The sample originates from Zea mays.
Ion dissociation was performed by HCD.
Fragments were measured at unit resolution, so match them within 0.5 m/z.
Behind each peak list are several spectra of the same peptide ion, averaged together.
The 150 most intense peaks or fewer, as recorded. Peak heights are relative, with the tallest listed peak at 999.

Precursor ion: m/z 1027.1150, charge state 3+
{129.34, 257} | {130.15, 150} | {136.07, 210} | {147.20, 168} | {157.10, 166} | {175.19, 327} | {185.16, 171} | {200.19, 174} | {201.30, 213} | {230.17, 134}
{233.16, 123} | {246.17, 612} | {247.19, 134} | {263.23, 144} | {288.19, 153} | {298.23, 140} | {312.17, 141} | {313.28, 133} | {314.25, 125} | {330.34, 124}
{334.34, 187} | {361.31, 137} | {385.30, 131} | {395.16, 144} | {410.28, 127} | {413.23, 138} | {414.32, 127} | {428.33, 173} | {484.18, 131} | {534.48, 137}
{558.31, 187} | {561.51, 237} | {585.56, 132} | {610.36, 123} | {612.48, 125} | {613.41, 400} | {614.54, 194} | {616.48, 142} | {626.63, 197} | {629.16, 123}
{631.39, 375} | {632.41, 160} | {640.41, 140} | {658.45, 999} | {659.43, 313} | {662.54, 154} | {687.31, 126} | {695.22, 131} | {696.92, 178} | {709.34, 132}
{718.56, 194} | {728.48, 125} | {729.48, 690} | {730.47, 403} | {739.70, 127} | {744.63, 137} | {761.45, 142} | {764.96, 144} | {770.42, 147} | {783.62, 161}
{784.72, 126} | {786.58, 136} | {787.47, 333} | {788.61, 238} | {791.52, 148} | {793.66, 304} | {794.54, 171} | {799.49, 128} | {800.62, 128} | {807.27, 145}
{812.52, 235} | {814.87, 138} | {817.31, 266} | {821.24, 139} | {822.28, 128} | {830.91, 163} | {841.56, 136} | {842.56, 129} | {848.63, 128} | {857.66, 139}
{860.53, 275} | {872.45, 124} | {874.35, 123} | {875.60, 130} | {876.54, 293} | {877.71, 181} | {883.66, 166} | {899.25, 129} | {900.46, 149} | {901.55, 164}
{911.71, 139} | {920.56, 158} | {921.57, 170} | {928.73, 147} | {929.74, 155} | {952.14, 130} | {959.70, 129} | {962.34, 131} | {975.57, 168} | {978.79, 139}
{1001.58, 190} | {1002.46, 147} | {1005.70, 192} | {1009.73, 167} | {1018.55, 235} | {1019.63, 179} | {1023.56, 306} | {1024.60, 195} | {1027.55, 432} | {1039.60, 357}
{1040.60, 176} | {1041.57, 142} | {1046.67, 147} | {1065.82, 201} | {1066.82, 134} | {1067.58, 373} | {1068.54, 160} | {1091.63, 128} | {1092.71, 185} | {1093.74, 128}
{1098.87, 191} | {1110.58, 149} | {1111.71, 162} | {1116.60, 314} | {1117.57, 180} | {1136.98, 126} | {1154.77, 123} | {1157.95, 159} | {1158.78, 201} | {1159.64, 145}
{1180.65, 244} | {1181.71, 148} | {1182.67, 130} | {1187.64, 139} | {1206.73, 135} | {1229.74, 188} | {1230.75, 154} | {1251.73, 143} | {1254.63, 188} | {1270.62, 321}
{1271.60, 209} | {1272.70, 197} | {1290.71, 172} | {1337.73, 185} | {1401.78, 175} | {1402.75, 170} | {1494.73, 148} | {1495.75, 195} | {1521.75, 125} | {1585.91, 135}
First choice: YM[Oxidation]HLTEEFLAENPSMC[Carbamidomethyl]AYM[Oxidation]APSLDAR
Conf.: 90%
Other candidates: YM[Oxidation]HLTEEFLAENPSM[Oxidation]C[Carbamidomethyl]AYMAPSLDAR - 5%
The peaks do not settle the modification site.
Modifications: oxidation on M2, carbamidomethylation on C16 and oxidation on M19 | Elemental formula: C132H199N33O44S4 | Calculated monoisotopic mass: 3078.3232 Da | Bond coverage: 16 of 25 | Protein: Chalcone synthase C2 (C2, P24825) | Protein positions: 73-98 | Protein's organism: Zea mays | Residues whose order the peaks leave open: Y1-E6, E11-N12, P13-S14, P21-L23
Explained peaks (first sequence):
175.19 y1
246.17 y2
361.31 y3
658.45 y6
729.48 y7
876.54 y8
1039.60 y9
1110.58 y10
1270.62 y11
1401.78 y12
793.66 y14^2+
791.52 b6
920.56 b7
1067.58 b8
534.48 b8^2+
1180.65 b9
626.63 b10^2+
1494.73 b12
640.41 y6-H2O
787.47 b13-H2O^2+
659.43 y6 iso1
730.47 y7 iso1
877.71 y8 iso1
1040.60 y9 iso1
1068.54 b8 iso1
1181.71 b9 iso1
1271.60 y11 iso1
1402.75 y12 iso1